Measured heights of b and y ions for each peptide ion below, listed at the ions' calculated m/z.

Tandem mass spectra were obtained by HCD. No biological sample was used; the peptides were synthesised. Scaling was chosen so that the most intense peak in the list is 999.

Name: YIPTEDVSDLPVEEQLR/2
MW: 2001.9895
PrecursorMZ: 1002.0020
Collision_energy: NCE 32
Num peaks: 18
175.119 70 y_1
277.155 45 b_2
288.203 25 y_2
416.262 58 y_3
545.304 97 y_4
674.347 75 y_5
773.415 45 y_6
863.928 153 y_15²⁺
870.468 999 y_7
920.470 12 y_16²⁺
983.552 461 y_8
1098.579 224 y_9
1185.611 679 y_10
1284.679 189 y_11
1399.706 167 y_12
1528.749 138 y_13
1629.797 91 y_14
1726.849 143 y_15

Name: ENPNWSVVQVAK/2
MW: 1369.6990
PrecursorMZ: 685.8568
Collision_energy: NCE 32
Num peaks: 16
147.113 291 y_1
218.150 393 y_2
244.093 297 b_2
317.218 310 y_3
341.146 32 b_3
445.277 411 y_4
455.188 39 b_4
544.345 828 y_5
564.314 999 y_10²⁺
641.268 44 b_5
643.414 366 y_6
728.300 17 b_6
730.446 980 y_7
916.525 668 y_8
1030.568 360 y_9
1127.621 519 y_10

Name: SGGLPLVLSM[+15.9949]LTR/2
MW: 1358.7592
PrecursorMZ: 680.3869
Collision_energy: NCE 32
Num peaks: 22
145.061 70 b_2
175.119 64 y_1
202.082 683 b_3
276.167 58 y_2
315.166 164 b_4
368.705 4 y_6²⁺
389.251 29 y_3
412.219 62 b_5
418.239 9 y_7²⁺
474.781 9 y_8²⁺
523.307 622 y_9²⁺
525.303 52 b_6
536.286 53 y_4
579.849 12 y_10²⁺
623.318 321 y_5
736.402 521 y_6
835.471 492 y_7
948.555 176 y_8
971.523 3 b_10
1045.607 999 y_9
1158.692 5 y_10
1215.713 3 y_11

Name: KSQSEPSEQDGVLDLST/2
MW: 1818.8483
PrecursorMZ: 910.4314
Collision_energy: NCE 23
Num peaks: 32
120.066 15 y_1
207.098 208 y_2
216.134 31 b_2
320.182 105 y_3
344.193 66 b_3
431.225 68 b_4
435.209 101 y_4
501.230 7 b_9²⁺
548.293 196 y_5
558.744 13 b_10²⁺
560.267 855 b_5
587.255 143 b_11²⁺
636.789 442 b_12²⁺
657.320 23 b_6
693.331 204 b_13²⁺
704.383 33 y_7
744.352 54 b_7
750.844 999 b_14²⁺
807.386 719 b_15²⁺
819.409 40 y_8
850.902 469 b_16²⁺
873.395 139 b_8
947.468 45 y_9
1001.453 109 b_9
1076.511 12 y_10
1116.480 90 b_10
1163.543 5 y_11
1173.502 53 b_11
1260.595 157 y_12
1272.570 223 b_12
1385.654 48 b_13
1500.681 6 b_14

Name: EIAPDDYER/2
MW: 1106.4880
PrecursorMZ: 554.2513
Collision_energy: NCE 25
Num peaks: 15
175.119 21 y_1
243.134 164 b_2
304.162 14 y_2
314.171 51 b_3
349.143 2 y_5²⁺
397.669 999 y_6²⁺
411.224 1 b_4
433.188 305 y_7²⁺
467.225 37 y_3
489.730 1 y_8²⁺
582.252 55 y_4
697.279 83 y_5
794.332 603 y_6
865.369 317 y_7
978.453 3 y_8

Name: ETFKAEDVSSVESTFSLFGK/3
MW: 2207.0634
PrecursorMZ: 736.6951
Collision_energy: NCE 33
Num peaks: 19
147.113 355 y_1
204.134 529 y_2
351.203 824 y_3
460.722 45 b_8²⁺
464.287 263 y_4
551.319 474 y_5
577.298 75 b_5
694.359 46 y_13²⁺
698.387 477 y_6
706.341 143 b_6
799.435 381 y_7
821.368 612 b_7
886.467 999 y_8
920.436 245 b_8
1007.468 62 b_9
1015.509 846 y_9
1094.500 181 b_10
1201.610 136 y_11
1288.642 125 y_12

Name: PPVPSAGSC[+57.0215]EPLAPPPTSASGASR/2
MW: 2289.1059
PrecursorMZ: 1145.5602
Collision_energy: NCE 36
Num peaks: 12
195.113 154 b_2
294.181 227 b_3
549.303 26 b_6
833.411 39 y_9
871.412 32 y_18²⁺
930.464 142 y_10
982.430 79 b_10
1027.517 999 y_11
1098.554 174 y_12
1263.604 31 b_13
1308.691 340 y_14
1996.939 87 y_21

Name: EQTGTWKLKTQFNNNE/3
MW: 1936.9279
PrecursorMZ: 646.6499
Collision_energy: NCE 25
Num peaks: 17
148.060 999 y_1
258.108 532 b_2
262.103 400 y_2
376.146 157 y_3
554.275 137 y_9²⁺
587.317 106 b_10²⁺
637.258 61 y_5
651.346 75 b_11²⁺
711.362 102 y_11²⁺
724.880 97 b_12²⁺
761.886 56 y_12²⁺
781.902 378 b_13²⁺
790.397 233 y_13²⁺
831.400 186 b_7
838.923 352 b_14²⁺
840.921 752 y_14²⁺
895.945 391 b_15²⁺

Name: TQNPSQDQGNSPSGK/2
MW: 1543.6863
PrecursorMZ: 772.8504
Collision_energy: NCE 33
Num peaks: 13
147.113 46 y_1
204.134 43 y_2
291.166 78 y_3
344.156 164 b_3
388.219 293 y_4
475.251 81 y_5
601.276 785 y_12²⁺
646.315 151 y_7
774.374 128 y_8
889.401 173 y_9
1017.460 70 y_10
1104.492 149 y_11
1201.544 999 y_12

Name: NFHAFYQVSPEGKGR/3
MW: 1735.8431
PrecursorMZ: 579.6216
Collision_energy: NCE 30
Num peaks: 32
175.119 30 y_1
209.132 9 y_4²⁺
232.140 14 y_2
262.119 13 b_2
273.653 6 y_5²⁺
322.180 412 y_6²⁺
365.696 260 y_7²⁺
390.677 45 b_6²⁺
399.178 186 b_3
415.230 14 y_8²⁺
417.257 151 y_4
454.706 179 b_7²⁺
470.215 75 b_4
479.259 21 y_9²⁺
504.240 50 b_8²⁺
546.299 107 y_5
547.756 66 b_9²⁺
560.791 34 y_10²⁺
596.283 8 b_10²⁺
617.283 138 b_5
634.325 53 y_11²⁺
643.352 999 y_6
669.844 89 y_12²⁺
730.384 509 y_7
738.373 135 y_13²⁺
780.346 169 b_6
829.453 179 y_8
908.405 342 b_7
957.511 28 y_9
1007.473 78 b_8
1094.505 14 b_9
1267.643 11 y_11

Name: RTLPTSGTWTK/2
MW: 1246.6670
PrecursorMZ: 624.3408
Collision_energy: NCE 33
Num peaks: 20
147.113 465 y_1
248.160 734 y_2
258.156 29 b_2
371.240 204 b_3
407.725 74 b_8²⁺
434.240 209 y_3
468.293 23 b_4
535.287 49 y_4
569.341 113 b_5
592.309 54 y_5
656.373 107 b_6
679.341 50 y_6
713.394 253 b_7
780.389 42 y_7
814.442 999 b_8
877.441 188 y_8
990.525 23 y_9
1000.521 549 b_9
1091.573 67 y_10
1101.569 369 b_10

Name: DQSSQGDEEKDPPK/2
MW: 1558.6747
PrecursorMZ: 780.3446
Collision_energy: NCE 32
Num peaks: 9
244.093 125 b_2
244.166 63 y_2
341.218 999 y_3
456.245 36 y_4
658.802 38 y_12²⁺
1014.474 142 y_9
1219.471 261 b_11
1229.564 56 y_11
1316.596 46 y_12